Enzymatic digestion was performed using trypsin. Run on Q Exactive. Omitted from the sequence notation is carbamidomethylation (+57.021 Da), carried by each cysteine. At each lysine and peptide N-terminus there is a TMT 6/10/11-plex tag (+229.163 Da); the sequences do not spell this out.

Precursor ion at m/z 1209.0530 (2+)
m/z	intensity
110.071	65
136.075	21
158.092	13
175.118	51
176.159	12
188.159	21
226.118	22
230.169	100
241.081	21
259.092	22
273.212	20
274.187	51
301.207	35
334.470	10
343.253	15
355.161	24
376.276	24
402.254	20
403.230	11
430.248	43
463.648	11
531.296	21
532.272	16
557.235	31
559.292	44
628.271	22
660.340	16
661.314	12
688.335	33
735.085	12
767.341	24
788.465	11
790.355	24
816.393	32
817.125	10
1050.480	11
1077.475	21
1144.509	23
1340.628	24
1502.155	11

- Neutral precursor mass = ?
  2416.091 Da, where the mass equals 2 times (m/z − 1.00728).

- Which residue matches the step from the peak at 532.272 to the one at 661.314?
  For a gap of 129.042, the match is glutamate (E), with residue mass 129.043.

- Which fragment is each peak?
  158.092 y1-NH3, 175.118 y1, 226.118 internal-PQ, 230.169 intact tag, 241.081 internal-EE-H2O, 259.092 internal-EE, 273.212 a1, 274.187 y2, 301.207 b1, 355.161 internal-PQE, 402.254 a2, 403.230 y3, 430.248 b2, 531.296 a3, 532.272 y4, 559.292 b3, 660.340 a4, 661.314 y5, 688.335 b4, 790.355 y6, 816.393 b5, 1077.475 b7, 1144.509 y9, 1340.628 y11

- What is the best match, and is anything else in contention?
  {"AEEEQTCPVPQEEEEEVR": "99%"}